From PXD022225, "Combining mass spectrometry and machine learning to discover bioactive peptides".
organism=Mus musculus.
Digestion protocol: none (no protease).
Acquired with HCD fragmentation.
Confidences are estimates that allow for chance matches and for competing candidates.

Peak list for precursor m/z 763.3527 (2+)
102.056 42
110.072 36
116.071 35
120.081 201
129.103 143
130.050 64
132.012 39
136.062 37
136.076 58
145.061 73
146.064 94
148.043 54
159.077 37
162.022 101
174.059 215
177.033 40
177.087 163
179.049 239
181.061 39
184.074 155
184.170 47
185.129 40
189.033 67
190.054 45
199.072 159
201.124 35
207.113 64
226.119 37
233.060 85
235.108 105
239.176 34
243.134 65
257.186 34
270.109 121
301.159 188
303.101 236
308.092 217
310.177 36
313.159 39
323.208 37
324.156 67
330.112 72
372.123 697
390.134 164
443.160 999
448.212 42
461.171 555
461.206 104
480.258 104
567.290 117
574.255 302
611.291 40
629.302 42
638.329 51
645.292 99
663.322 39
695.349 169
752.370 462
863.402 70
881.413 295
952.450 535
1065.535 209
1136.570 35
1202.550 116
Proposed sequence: [Acetyl]-MESAIAEGGASRFSA
How sure: very strong
Monoisotopic mass: 1524.6879 Da; Mass error: +2.0 ppm; Share of listed intensity explained: 70%; Backbone bonds with an ion: 13 of 14; Protein match: Eukaryotic translation initiation factor 4 gamma 2 (Eif4g2, Q62448); Observed mass: 1524.691 Da
Fragment assignments: imm E = 102.056; imm F = 120.081; a1 = 146.064; y2-18 = 159.077; b1 = 174.059; y2 = 177.087; int(AI) = 185.129; int(FS-28) = 207.113; int(FS) = 235.108; b2 = 303.101; y3 = 324.156; b3-18 = 372.123; b3 = 390.134; b4-18 = 443.160; b4 = 461.171; y4 = 480.258; y5 = 567.290; b5 = 574.255; y6 = 638.329; b6 = 645.292; y7 = 695.349; y8 = 752.370; y9-18 = 863.402; y9 = 881.413; y10 = 952.450; y11 = 1065.535; y12 = 1136.570; b12 = 1202.550